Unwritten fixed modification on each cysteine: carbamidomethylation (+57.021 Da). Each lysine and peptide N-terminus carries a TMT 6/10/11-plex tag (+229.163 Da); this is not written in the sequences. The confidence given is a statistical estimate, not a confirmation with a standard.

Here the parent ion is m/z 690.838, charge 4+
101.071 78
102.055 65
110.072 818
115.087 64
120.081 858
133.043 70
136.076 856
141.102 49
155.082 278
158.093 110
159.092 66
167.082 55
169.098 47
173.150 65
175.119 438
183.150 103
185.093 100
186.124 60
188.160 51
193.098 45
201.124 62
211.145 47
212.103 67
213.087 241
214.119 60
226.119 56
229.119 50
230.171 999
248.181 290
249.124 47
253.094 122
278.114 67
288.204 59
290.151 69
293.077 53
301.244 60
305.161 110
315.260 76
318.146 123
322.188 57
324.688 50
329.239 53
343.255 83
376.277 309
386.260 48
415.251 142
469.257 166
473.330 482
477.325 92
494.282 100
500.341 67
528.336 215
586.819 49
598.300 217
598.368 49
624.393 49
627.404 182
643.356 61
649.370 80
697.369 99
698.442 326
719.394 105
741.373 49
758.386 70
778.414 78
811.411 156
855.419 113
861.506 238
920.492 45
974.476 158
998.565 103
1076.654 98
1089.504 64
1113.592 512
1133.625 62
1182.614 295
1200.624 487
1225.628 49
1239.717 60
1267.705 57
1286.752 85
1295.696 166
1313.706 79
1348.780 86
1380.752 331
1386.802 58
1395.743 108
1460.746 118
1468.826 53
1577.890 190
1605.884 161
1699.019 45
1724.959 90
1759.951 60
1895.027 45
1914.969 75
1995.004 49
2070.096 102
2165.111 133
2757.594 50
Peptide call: ANIVAYHDSIM[Oxidation]NPDYNVEFFR (0.99)
PTMs: oxidation on M11; Chemical formula: C122[13C]4H183N30[15N]O37S; Calculated monoisotopic mass: 2759.3216 Da; Bond coverage: 18 of 20; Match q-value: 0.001; Observed mass: 2759.323 Da
Ion assignments: [(102.055, "immonium E"), (110.072, "immonium H"), (120.081, "immonium F"), (136.076, "immonium Y"), (158.093, "y1-NH3+"), (175.119, "y1+"), (185.093, "internal-PD-CO"), (186.124, "internal-NV-CO"), (201.124, "internal-SI"), (212.103, "internal-NP"), (213.087, "internal-PD"), (214.119, "internal-NV"), (229.119, "internal-VE"), (230.171, "tag ion"), (253.094, "internal-HD"), (278.114, "internal-YN"), (305.161, "y2-NH3+"), (322.188, "y2+"), (415.251, "b2+"), (469.257, "y3+"), (500.341, "a3+"), (528.336, "b3+"), (598.300, "y4+"), (627.404, "b4+"), (697.369, "y5+"), (698.442, "b5+"), (811.411, "y6+"), (861.506, "b6+"), (974.476, "y7+"), (998.565, "b7+"), (1089.504, "y8+"), (1113.592, "b8+"), (1182.614, "b9-H2O+"), (1200.624, "b9+"), (1295.696, "b10-H2O+"), (1313.706, "b10+"), (1460.746, "b11+")]

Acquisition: The sample derives from Homo sapiens. Sample conditions: strain: iPSC line with NKX2-1 GFP and SFTPC tdTomato reporters; material: iPSC-derived alveolar epithelial type 2 cells; genotype: doxycycline-inducible KRAS G12D in AAVS1; extract: whole proteome; tmt mix: doxycycline vs vehicle. Digested with trypsin. Data were collected on Q Exactive HF-X. These are deconvoluted peaks, so an ion of higher charge, the precursor included, can appear at its 1+ m/z.